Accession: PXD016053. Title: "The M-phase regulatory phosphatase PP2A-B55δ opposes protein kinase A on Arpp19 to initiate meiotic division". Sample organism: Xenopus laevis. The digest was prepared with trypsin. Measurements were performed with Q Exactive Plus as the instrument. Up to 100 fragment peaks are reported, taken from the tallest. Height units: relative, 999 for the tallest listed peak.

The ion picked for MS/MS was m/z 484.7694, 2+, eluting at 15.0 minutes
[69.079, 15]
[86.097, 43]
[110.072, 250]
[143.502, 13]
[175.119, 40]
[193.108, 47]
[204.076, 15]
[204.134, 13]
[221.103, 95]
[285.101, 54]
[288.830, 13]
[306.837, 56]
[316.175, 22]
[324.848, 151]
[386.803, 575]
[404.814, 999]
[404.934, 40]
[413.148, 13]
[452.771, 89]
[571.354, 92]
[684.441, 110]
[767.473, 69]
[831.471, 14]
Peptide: HM[Oxidation]LPTVVR [secure]
PTMs: oxidation on M2; Formula: C42H73N13O11S; Error: -3.2 ppm; Explained intensity: 30%; Bond coverage: 4 of 7; Measured neutral mass: 967.524 Da; Residues whose order the peaks leave open: P4-V7
What each peak is: 110.072: imm. H, 684.441: y6, 221.103: b2-CH4SO, 571.354: y5, 452.771: prec-CH4SO 2+, 767.473: y7-CH4SO, 285.101: b2, 86.097: imm. L/I, 175.119: y1, 831.471: y7